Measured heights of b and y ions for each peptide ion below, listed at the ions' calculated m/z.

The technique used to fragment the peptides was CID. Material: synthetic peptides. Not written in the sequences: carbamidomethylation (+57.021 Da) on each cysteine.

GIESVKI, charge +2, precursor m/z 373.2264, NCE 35
132.102   250 (y1), 171.113   390 (b2), 260.197   110 (y2), 288.174   80 (y5^2+), 300.155   100 (b3)
307.679   130 (b6^2+), 344.716   50 (y6^2+), 359.265   50 (y3), 387.187   30 (b4), 446.297   280 (y4)
486.256   300 (b5), 575.340   999 (y5), 614.351   340 (b6)

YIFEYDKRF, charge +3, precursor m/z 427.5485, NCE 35
277.155   70 (b2), 364.690   10 (y5^2+), 502.745   999 (y7^2+), 559.287   90 (y8^2+)

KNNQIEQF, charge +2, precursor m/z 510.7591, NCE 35
166.086   450 (y1), 243.145   37 (b2), 294.145   512 (y2), 364.190   62 (b6^2+), 423.187   25 (y3)
428.220   999 (b7^2+), 598.331   12 (b5), 727.373   387 (b6), 778.373   12 (y6), 855.432   300 (b7)

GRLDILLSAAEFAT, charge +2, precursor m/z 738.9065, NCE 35
338.171   30 (y3), 442.241   30 (b4), 467.214   30 (y4), 505.803   30 (b10^2+), 538.251   40 (y5)
555.325   80 (b5), 570.325   60 (b11^2+), 609.288   70 (y6), 643.859   340 (b12^2+), 668.409   100 (b6)
679.377   999 (b13^2+), 696.320   130 (y7), 710.396   60 (y13^2+), 781.493   250 (b7), 809.404   60 (y8)
868.525   90 (b8), 922.488   40 (y9), 939.562   110 (b9), 1010.599   130 (b10), 1035.572   10 (y10)
1139.642   160 (b11), 1263.683   10 (y12), 1286.710   60 (b12)

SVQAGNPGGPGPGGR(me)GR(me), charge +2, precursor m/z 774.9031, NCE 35
246.156   120 (y2), 315.166   240 (b3), 386.203   140 (b4), 391.225   70 (y8^2+), 416.273   20 (y3)
419.736   40 (y9^2+), 443.225   70 (b5), 448.246   20 (y10^2+), 473.294   30 (y4), 496.773   999 (y11^2+)
530.316   90 (y5), 553.794   260 (y12^2+), 557.268   210 (b6), 582.305   220 (y13^2+), 617.824   330 (y14^2+)
627.369   180 (y6), 652.329   60 (b15^2+), 654.321   80 (b7), 680.839   70 (b16^2+), 681.853   140 (y15^2+)
684.390   50 (y7), 711.342   240 (b8), 731.387   110 (y16^2+), 768.363   60 (b9), 781.443   70 (y8)
838.464   130 (y9), 865.416   60 (b10), 895.486   60 (y10), 922.438   70 (b11), 992.538   270 (y11)
1019.490   10 (b12), 1076.512   80 (b13), 1106.581   30 (y12), 1133.533   60 (b14), 1163.603   70 (y13)
1234.640   20 (y14), 1303.650   130 (b15), 1360.672   250 (b16)

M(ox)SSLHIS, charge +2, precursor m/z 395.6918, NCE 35
219.134   260 (y2), 235.075   400 (b2), 278.658   40 (y5^2+), 286.628   120 (b5^2+), 322.107   110 (b3)
343.171   999 (b6^2+), 356.193   270 (y3), 435.191   270 (b4), 469.277   320 (y4), 556.309   539 (y5)
572.250   450 (b5), 643.341   250 (y6), 685.334   150 (b6)

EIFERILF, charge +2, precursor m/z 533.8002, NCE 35
166.086   935 (y1), 243.134   234 (b2), 279.170   574 (y2), 390.202   64 (b3), 392.254   106 (y3)
394.719   85 (b6^2+), 412.737   489 (y6^2+), 451.261   999 (b7^2+), 469.279   85 (y7^2+), 519.245   234 (b4)
548.355   404 (y4), 675.346   64 (b5), 677.398   255 (y5), 788.430   553 (b6), 824.466   850 (y6)
901.514   957 (b7)

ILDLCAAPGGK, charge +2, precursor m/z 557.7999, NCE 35
227.175   210 (b2), 261.156   20 (y3), 330.660   20 (y7^2+), 342.202   290 (b3), 358.208   629 (y4)
387.202   30 (y8^2+), 429.246   230 (y5), 444.716   50 (y9^2+), 455.286   120 (b4), 500.283   230 (y6)
501.258   120 (y10^2+), 615.317   110 (b5), 660.313   480 (y7), 686.354   140 (b6), 757.391   350 (b7)
773.397   210 (y8), 854.444   10 (b8), 888.424   999 (y9), 911.466   10 (b9), 968.487   10 (b10)
1001.508   50 (y10)

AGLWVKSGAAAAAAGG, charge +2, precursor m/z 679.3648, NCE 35
204.098   20 (y3), 242.150   10 (b3), 275.135   30 (y4), 346.172   30 (y5), 400.227   30 (b8^2+)
416.220   10 (y11^2+), 417.209   30 (y6), 428.229   80 (b4), 465.754   10 (y12^2+), 471.264   20 (b10^2+)
488.246   30 (y7), 506.782   60 (b11^2+), 527.298   170 (b5), 542.301   110 (b12^2+), 558.793   70 (y13^2+)
559.283   50 (y8), 577.819   360 (b13^2+), 613.338   480 (b14^2+), 615.336   40 (y14^2+), 616.305   40 (y9)
641.849   999 (b15^2+), 643.846   30 (y15^2+), 655.393   60 (b6), 703.337   30 (y10), 742.425   30 (b7)
799.446   40 (b8), 831.432   110 (y11), 870.483   60 (b9), 930.500   210 (y12), 941.520   70 (b10)
1012.557   120 (b11), 1083.595   90 (b12), 1154.632   100 (b13)